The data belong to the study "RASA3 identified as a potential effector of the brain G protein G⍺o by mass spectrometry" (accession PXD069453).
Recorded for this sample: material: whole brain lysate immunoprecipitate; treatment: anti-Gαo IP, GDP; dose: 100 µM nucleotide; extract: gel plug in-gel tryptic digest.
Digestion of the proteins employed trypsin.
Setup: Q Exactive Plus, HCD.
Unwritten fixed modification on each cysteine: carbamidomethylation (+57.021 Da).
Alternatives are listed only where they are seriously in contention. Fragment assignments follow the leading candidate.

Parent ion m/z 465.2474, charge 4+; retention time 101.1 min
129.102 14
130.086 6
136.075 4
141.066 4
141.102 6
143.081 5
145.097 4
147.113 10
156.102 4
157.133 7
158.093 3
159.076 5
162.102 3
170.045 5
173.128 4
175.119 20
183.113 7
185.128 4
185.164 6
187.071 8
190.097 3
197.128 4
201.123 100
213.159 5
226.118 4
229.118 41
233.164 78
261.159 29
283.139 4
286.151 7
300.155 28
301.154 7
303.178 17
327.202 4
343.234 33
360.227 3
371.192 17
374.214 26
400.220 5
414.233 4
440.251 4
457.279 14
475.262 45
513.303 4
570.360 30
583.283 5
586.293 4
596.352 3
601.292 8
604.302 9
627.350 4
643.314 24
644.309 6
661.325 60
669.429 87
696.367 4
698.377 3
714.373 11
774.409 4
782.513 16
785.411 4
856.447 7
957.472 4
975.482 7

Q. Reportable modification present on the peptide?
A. No, none to report.

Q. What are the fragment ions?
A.
int(AA): 143.081
int(LA-CO): 157.133
y1-NH3: 158.093
int(GE-CO): 159.076
y1: 175.119
int(LA): 185.128
int(GE): 187.071
a2: 201.123
b2: 229.118
y2-NH3: 286.151
b3: 300.155
y2: 303.178
b4: 371.192
y3: 374.214
int(GDKV): 400.220
int(LGDK): 414.233
y4: 475.262
y5-H2O: 586.293
y5: 604.302
y6-H2O: 643.314
y6: 661.325
y7: 774.409
y9-H2O: 957.472
y9: 975.482

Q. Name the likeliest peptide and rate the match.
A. DLAALGDKVNSLGETAQR
Confidence: 0.99

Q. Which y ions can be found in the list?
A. y1, y2, y3, y4, y5, y6, y7 and y9.